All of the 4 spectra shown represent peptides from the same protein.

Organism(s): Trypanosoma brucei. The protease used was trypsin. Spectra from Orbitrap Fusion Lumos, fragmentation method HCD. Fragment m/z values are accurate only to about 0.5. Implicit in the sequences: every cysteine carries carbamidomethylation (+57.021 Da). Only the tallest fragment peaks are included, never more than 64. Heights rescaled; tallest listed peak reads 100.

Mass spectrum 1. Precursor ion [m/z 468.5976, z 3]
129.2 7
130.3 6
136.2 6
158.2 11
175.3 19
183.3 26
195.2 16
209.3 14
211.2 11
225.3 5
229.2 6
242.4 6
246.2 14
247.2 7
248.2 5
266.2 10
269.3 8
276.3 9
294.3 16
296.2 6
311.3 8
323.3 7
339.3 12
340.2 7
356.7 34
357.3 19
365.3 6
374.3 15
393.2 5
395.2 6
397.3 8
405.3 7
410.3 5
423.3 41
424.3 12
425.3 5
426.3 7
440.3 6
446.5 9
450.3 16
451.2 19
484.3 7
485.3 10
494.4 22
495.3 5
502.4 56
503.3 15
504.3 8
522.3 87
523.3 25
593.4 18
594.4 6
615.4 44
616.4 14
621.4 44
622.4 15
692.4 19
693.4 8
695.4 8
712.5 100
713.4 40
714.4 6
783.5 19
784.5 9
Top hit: HGVEVVAPLQQAR
Reliability: 0.99
Lower-ranked matches: none
Annotation:
* 158.2 = y1-NH3
* 175.3 = y1
* 195.2 = b2
* 229.2 = y2-NH3
* 246.2 = y2
* 266.2 = a3
* 276.3 = b3-H2O
* 294.3 = b3
* 311.3 = b6²⁺
* 356.7 = y6²⁺
* 374.3 = y3
* 405.3 = b4-H2O
* 423.3 = b4
* 424.3 = b4 iso1
* 484.3 = y4-H2O
* 485.3 = y4-NH3
* 494.4 = a5
* 502.4 = y4
* 503.3 = y4 iso1
* 522.3 = b5
* 523.3 = b5 iso1
* 615.4 = y5
* 616.4 = y5 iso1
* 621.4 = b6
* 622.4 = b6 iso1
* 692.4 = b7
* 693.4 = b7 iso1
* 695.4 = y6-NH3
* 712.5 = y6
* 713.4 = y6 iso1
* 783.5 = y7
* 784.5 = y7 iso1

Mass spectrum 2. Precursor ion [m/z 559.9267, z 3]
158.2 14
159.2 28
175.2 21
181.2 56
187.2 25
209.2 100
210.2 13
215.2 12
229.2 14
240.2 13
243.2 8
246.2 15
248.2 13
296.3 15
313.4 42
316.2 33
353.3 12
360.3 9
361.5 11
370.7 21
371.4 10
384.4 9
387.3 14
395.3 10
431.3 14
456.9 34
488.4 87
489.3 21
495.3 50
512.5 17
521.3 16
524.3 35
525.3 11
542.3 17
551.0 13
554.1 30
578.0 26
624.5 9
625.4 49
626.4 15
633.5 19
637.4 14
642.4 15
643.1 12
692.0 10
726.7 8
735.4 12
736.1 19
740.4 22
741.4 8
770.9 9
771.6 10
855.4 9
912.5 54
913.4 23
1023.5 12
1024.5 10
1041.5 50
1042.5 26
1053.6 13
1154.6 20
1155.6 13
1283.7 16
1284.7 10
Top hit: HASVEIEGDDHGANAR
Reliability: 0.99
Lower-ranked matches: none
Annotation:
* 158.2 = y1-NH3
* 175.2 = y1
* 181.2 = a2
* 209.2 = b2
* 229.2 = y2-NH3
* 246.2 = y2
* 296.3 = b3
* 313.4 = y6²⁺
* 360.3 = y3
* 370.7 = y7²⁺
* 395.3 = b4
* 431.3 = y4
* 456.9 = y9²⁺
* 488.4 = y5
* 489.3 = y5 iso1
* 512.5 = y10-H2O²⁺
* 521.3 = y10²⁺
* 524.3 = b5
* 525.3 = b5 iso1
* 554.1 = precursor-H2O³⁺
* 578.0 = y11²⁺
* 624.5 = b12²⁺
* 625.4 = y6
* 626.4 = y6 iso1
* 633.5 = y12-H2O²⁺
* 637.4 = b6
* 642.4 = y12²⁺
* 692.0 = y13²⁺
* 735.4 = y14²⁺
* 740.4 = y7
* 741.4 = y7 iso1
* 770.9 = y15²⁺
* 855.4 = y8
* 912.5 = y9
* 913.4 = y9 iso1
* 1023.5 = y10-H2O
* 1024.5 = y10-H2O iso1
* 1041.5 = y10
* 1042.5 = y10 iso1
* 1053.6 = b10
* 1154.6 = y11
* 1155.6 = y11 iso1
* 1283.7 = y12
* 1284.7 = y12 iso1

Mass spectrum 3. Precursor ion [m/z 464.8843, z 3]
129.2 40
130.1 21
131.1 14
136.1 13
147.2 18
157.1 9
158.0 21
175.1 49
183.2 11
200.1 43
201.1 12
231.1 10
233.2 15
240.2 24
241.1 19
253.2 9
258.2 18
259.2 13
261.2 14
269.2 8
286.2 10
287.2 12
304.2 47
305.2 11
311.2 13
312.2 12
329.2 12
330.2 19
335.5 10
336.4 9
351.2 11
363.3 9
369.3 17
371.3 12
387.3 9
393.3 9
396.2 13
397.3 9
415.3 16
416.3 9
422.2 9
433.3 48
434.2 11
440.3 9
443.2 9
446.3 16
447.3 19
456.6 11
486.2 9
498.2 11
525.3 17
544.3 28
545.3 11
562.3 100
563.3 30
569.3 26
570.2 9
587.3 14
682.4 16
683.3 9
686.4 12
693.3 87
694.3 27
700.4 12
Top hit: EKEEALMEEER
Reliability: 0.99
Lower-ranked matches: none
Annotation:
* 175.1 = y1
* 240.2 = b2-H2O
* 258.2 = b2
* 286.2 = y2-H2O
* 304.2 = y2
* 387.3 = b3
* 433.3 = y3
* 434.2 = y3 iso1
* 544.3 = y4-H2O
* 562.3 = y4
* 563.3 = y4 iso1
* 587.3 = b5
* 693.3 = y5
* 694.3 = y5 iso1
* 700.4 = b6

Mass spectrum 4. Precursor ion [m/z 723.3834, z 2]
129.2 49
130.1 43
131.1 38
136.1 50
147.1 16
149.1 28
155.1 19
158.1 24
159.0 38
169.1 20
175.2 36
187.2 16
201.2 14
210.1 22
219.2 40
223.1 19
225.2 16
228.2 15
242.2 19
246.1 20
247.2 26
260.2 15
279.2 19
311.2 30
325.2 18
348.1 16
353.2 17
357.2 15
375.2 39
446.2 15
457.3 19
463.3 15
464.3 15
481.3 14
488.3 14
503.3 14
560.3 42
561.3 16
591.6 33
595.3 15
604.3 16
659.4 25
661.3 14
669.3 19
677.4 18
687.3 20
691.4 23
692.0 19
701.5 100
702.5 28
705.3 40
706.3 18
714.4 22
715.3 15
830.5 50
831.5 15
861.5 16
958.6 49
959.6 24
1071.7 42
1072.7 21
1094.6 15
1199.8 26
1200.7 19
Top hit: M[Oxidation]VQLKEPWATAR
Reliability: 0.99
Lower-ranked matches: none
Annotation:
* 159.0 = W immonium
* 175.2 = y1
* 219.2 = a2
* 228.2 = y2-H2O
* 246.1 = y2
* 247.2 = b2
* 357.2 = b3-H2O
* 375.2 = b3
* 488.3 = b4
* 604.3 = y5
* 701.5 = y6
* 702.5 = y6 iso1
* 714.4 = precursor-H2O²⁺
* 830.5 = y7
* 831.5 = y7 iso1
* 958.6 = y8
* 959.6 = y8 iso1
* 1071.7 = y9
* 1072.7 = y9 iso1
* 1199.8 = y10

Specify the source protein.
Uncharacterized protein (Tb10.26.0630, Q389K6).

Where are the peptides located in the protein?
HGVEVVAPLQQAR (554-566), HASVEIEGDDHGANAR (682-697), EKEEALMEEER (840-850), MVQLKEPWATAR (1059-1070).

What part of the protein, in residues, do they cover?
4% of the sequence (52 out of 1386 residues).